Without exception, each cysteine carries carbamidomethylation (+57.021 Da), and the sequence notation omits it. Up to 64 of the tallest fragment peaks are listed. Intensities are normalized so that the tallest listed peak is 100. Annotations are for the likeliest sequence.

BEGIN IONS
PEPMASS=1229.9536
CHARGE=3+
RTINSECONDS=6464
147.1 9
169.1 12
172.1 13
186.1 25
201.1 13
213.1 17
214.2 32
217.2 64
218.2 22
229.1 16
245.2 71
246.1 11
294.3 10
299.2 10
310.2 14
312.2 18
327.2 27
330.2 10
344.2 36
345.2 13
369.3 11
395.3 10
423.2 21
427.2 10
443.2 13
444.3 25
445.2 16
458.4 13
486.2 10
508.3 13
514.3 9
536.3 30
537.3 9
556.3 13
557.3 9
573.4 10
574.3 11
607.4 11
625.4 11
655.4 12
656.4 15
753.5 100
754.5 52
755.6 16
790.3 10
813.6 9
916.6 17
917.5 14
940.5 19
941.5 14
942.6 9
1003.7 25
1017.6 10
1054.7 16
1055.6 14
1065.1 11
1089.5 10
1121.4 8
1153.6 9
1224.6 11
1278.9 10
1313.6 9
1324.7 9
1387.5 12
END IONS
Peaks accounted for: 147.1 (y_1), 444.3 (y_4), 656.4 (y_6), 753.5 (y_7), 1017.6 (y_9), 1121.4 (y_21(2+)), 1313.6 (y_25(2+)), 245.2 (b_2), 344.2 (b_3), 574.3 (b_5), 201.1 (y_2-NH3), 427.2 (y_4-NH3), 556.3 (b_5-H2O), 655.4 (b_6-H2O), 217.2 (a_2), 916.6 (y_8 or b_8), 754.5 (y_7 iso1)
Interpretation: MIVETVNEFAAEILRPAAEEADEAATYPPDLIAK (strong)
Mods: none | Error: +0.0 ppm | Share of listed intensity explained: 42% | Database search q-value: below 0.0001 | Measured neutral mass: 3686.839 Da | Residues whose order the peaks leave open: M1-I2, E4-T5, V6-F9, A10-I13, L14-A25, T26-Y27, P29-D30, L31-A33

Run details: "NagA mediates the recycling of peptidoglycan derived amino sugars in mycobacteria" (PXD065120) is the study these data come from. The sample is from Mycolicibacterium smegmatis. Digested with trypsin. Source instrument: Orbitrap Fusion. Low-resolution MS/MS; allow 0.5 m/z on fragment masses.